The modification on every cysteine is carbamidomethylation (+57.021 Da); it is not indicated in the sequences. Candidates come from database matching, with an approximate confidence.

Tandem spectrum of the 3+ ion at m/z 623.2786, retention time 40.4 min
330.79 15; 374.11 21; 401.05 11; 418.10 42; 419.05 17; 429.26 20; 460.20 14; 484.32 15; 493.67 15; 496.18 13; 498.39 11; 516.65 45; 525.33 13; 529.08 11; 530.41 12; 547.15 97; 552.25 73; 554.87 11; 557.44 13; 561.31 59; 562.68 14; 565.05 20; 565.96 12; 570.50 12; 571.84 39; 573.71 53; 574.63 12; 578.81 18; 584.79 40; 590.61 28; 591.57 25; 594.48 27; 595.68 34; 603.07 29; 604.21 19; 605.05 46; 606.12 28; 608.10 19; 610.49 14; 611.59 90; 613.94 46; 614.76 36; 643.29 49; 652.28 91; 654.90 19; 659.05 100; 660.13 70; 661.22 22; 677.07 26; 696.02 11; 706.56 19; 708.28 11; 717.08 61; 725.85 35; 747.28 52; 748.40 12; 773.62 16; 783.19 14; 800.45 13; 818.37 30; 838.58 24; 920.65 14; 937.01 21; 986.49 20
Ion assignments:
m/z 418.10: y3 +NER
m/z 547.15: y4 +E
m/z 747.28: y6 +SL
m/z 374.11: y6^2
m/z 818.37: y7 +A
m/z 571.84: y11^2
m/z 561.31: b11^2
m/z 605.05: b12^2 +S
m/z 725.85: b14^2 +LE
m/z 401.05: y3-NH3
m/z 460.20: b9-H2O^2 or a4
m/z 590.61: prec-H3PO4^3
Ranked matches:
1. RESDGT[Phospho]PGGLASLENER [65%]
2. RES[Phospho]DGTPGGLASLENER [35%]
Protein's organism: Mus musculus

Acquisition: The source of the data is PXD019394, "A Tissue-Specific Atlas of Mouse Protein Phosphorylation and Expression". Species sampled: Mus musculus. Sample conditions: run type: fraction series; material: testis; extract: phosphopeptides, SCX-IMAC enrichment; fraction: 9. Proteins were cut into peptides with trypsin. Fragmentation: CID; instrument: LTQ Orbitrap. The fragment scans are low resolution (about ±0.5 m/z).